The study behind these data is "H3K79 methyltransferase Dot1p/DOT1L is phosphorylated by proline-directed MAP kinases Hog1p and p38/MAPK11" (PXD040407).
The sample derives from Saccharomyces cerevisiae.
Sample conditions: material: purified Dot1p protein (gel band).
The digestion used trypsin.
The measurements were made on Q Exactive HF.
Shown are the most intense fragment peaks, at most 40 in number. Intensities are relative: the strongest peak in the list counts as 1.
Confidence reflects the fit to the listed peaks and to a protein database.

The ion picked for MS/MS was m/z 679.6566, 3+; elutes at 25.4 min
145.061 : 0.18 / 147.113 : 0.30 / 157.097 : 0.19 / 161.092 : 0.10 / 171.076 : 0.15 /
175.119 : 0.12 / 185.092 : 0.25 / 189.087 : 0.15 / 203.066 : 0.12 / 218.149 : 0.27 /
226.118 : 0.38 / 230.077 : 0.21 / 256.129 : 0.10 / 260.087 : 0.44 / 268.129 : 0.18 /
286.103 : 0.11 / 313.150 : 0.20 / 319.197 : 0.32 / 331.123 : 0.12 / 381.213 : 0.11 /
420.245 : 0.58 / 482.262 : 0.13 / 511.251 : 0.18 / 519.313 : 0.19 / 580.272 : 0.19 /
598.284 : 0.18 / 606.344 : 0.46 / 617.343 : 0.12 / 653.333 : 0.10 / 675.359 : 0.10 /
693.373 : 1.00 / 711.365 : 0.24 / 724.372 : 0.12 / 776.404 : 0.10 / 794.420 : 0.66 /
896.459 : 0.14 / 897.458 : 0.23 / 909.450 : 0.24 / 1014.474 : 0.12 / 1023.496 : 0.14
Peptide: SPQPTSLTSDNDTSSVTTAK
Chance of being right: 99%
Molecular formula: C82H137N23O37 | Precursor error: -3.2 ppm | Taxon: Saccharomyces cerevisiae | Observed mass: 2035.948 Da | Peptide ends: one end was not made by the enzyme | Stretches of unproven order: S1-P2, P4-T5, T8-D10
Peak identities:
m/z 147.11: y1
m/z 157.10: a2
m/z 161.09: internal TS-CO
m/z 171.08: internal TS-H2O
m/z 185.09: b2
m/z 189.09: internal TS
m/z 203.07: internal SD
m/z 218.15: y2
m/z 226.12: internal PQ
m/z 230.08: internal DN
m/z 313.15: b3
m/z 319.20: y3
m/z 331.12: internal NDT
m/z 420.25: y4
m/z 511.25: b5
m/z 519.31: y5
m/z 580.27: b6-H2O
m/z 598.28: b6
m/z 606.34: y6
m/z 675.36: y7-H2O
m/z 693.37: y7
m/z 711.37: b7
m/z 794.42: y8
m/z 909.45: y9
m/z 1014.47: b10
m/z 1023.50: y10